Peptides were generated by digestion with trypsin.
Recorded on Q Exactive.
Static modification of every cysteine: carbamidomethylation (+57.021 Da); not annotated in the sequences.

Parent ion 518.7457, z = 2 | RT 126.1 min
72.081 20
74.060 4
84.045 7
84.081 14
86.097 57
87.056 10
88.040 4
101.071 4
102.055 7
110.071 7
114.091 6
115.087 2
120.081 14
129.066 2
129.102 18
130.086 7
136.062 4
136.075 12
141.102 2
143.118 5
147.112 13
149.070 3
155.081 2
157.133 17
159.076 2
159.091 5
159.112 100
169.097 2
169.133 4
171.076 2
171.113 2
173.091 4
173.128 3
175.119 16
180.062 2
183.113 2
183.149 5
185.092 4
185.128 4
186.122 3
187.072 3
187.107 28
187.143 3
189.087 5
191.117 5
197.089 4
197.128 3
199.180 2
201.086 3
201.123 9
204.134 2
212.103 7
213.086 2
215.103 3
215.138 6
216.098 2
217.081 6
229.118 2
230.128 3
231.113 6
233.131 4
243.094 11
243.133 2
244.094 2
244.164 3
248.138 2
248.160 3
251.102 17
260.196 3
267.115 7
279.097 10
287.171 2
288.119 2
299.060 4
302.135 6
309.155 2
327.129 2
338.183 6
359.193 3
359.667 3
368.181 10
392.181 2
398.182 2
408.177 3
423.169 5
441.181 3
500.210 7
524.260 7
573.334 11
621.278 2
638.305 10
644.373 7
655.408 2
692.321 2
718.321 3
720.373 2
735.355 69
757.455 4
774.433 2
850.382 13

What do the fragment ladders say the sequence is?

Given a precursor m/z of 518.7457 and a charge of 2+, the neutral mass equals 1035.477 Da.

y ions, from the C-terminus, starting at water plus a proton (19.018):
y1 175.119: +156.101 = R
y2 338.183: +163.064 = Y
y3 524.260: +186.077 = W
y4 638.305: +114.045 = N
y5 735.355: +97.050 = P
y6 850.382: +115.027 = D
Gap from the last y ion to MH+: 186.10 = maybe S + V; order not shown

b-ion ladder, read starting at the N-terminus, from a single proton (1.007):
b2 187.107: +186.100 = maybe S + V; order not shown
b3 302.135: +115.028 = D

What the steps support is {186.100}DPNWYR; they leave the rest open.

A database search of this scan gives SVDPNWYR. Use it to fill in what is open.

The gap of 186.100 is SV, calculated 186.100.
Its calculated mass is 1035.477 Da, and the precursor gives 1035.477.

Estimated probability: 99%
Peaks accounted for: 159.112 [a_2] | 735.355 [y_5] | 187.107 [b_2] | 72.081 [immonium V] | 175.119 [y_1] | 850.382 [y_6] | 136.075 [immonium Y] | 368.181 [y_5++] | 638.305 [y_4] | 87.056 [immonium N] | 524.260 [y_3] | 212.103 [int(PN)] | 302.135 [b_3] | 338.183 [y_2] | 159.091 [immonium W] | 185.092 [int(DP-CO)] | 88.040 [immonium D] | 359.667 [y_5-NH3++] | 215.103 [int(VD)] | 327.129 [int(DPN)] | 213.086 [int(DP)] | 169.097 [b_2-H2O] | 398.182 [int(PNW)] | 621.278 [y_4-NH3]